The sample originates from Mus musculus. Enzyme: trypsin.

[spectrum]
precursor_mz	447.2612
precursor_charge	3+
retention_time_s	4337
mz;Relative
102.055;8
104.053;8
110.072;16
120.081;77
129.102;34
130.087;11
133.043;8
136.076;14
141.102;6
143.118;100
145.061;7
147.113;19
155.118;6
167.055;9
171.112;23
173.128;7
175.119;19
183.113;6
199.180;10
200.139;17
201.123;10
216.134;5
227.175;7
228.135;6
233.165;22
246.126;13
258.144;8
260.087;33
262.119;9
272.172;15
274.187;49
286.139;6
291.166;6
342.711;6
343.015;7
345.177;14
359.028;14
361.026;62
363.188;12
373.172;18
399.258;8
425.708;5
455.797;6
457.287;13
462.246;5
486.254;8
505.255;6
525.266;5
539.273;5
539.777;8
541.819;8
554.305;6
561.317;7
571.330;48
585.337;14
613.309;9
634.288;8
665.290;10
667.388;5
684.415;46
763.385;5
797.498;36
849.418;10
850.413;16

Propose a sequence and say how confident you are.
{"GLSGDILINGKPR": "very strong"}

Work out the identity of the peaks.
143.118 is a2 | 571.330 is y5 | 684.415 is y6 | 797.498 is y7 | 260.087 is internal-SGD | 171.112 is b2 | 175.119 is y1 | 373.172 is internal-LSGD | 272.172 is y2 | 585.337 is y11^2+ | 457.287 is y4 | 258.144 is b3 | 541.819 is y10^2+ | 286.139 is internal-GDI | 342.711 is y6^2+ | 455.797 is y8^2+ | 554.305 is y5-17 | 667.388 is y6-17 | 525.266 is b6-18

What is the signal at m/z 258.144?
The peak at m/z 258.144 is the ion b3, which here means the first 3 residues (GLS), charge 1+.

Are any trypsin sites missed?
Missed cleavages: none.

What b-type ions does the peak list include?
b2 and b3.

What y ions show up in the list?
y1, y2, y4, y5, y6, y7, y8, y10 and y11.